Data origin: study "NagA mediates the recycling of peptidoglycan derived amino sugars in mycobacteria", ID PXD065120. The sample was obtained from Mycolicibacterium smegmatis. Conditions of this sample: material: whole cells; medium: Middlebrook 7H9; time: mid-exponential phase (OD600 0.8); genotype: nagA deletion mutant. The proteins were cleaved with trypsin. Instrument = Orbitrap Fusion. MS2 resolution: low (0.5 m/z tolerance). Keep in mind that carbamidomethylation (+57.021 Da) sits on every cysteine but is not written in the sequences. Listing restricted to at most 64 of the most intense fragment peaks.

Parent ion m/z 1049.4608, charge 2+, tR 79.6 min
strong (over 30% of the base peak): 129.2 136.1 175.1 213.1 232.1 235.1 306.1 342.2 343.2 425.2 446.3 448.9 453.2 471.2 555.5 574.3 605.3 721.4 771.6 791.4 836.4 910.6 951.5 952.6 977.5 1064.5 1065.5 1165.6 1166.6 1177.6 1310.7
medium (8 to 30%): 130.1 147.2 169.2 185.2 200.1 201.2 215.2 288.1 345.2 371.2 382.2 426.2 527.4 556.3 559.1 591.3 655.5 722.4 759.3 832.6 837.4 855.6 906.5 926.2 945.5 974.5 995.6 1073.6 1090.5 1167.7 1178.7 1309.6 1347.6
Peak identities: 147.2 = y1; 343.2 = y3; 605.3 = y5; 791.4 = y7; 906.5 = y8; 977.5 = y9; 1090.5 = y10; 1177.6 = y11; 235.1 = b2; 306.1 = b3; 453.2 = b4; 129.2 = y1-H2O; 288.1 = b3-H2O; 425.2 = a4; 136.1 = immonium Y; 1178.7 = y11 13C
Best match: SM[+15.9949]AFYASM[+15.9949]SIADGEFDPVK
Match probability: 99%
Other candidates: nothing close
Theoretical neutral mass: 2096.9071 Da
Precursor mass error: -0.0 ppm
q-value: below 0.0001
From protein: Acyl-CoA dehydrogenase domain protein (MSMEG_6512, A0R6D7)
Neutral mass: 2096.907 Da
Stretches of unproven order: S1-M2, Y5-M8, G13-E14, F15-D16, P17-V18